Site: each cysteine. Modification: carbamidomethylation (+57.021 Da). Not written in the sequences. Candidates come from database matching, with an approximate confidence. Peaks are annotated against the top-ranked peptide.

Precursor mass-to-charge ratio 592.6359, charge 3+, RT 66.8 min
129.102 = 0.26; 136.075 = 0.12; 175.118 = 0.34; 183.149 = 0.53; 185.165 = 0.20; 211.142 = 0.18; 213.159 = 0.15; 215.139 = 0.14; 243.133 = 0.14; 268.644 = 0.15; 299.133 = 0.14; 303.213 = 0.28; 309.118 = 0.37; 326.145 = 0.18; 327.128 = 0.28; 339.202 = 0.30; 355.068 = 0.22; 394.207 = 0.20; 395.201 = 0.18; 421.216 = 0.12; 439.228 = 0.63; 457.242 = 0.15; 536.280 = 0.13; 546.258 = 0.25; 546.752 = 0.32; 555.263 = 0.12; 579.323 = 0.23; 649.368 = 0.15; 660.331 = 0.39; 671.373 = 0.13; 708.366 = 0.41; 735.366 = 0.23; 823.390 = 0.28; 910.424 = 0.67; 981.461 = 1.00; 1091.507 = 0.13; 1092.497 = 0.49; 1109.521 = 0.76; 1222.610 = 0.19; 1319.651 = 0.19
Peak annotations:
mz,ion
981.461,y(8)
1109.521,y(9)
910.424,y(7)
439.228,b(5)-H2O
183.149,IP-CO internal
1092.497,y(9)-NH3
708.366,y(5)
660.331,y(11)^2
175.118,y(1)
546.752,y(9)-NH3^2
339.202,PIQ internal
823.390,y(6)
303.213,y(2)
327.128,b(4)-NH3
546.258,y(9)-H2O^2
579.323,y(4)
1319.651,y(11)
1222.610,y(10)
211.142,IP internal
326.145,b(4)-H2O
649.368,b(7)-H2O
457.242,b(5)
215.139,TI internal
1091.507,y(9)-H2O
536.280,b(6)-H2O
555.263,y(9)^2
Potential peptides:
#1 QGGTIPIQASDEFEKR (confidence 0.99)
Modified residues: none
Chemical formula: C76H122N22O27
Theoretical neutral mass: 1774.8850 Da
Error: +0.5 ppm
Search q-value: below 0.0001
Protein match: glutamate dehydrogenase [NAD(P)(+)] (MEDL_31120, A0A8S3SAR2)
Residues: 479-494
Order not shown by the fragments: Q1-I5, F13-E14

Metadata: The sample was sourced from Mytilus edulis. Digestion of the proteins employed trypsin. Acquisition was done on Q Exactive.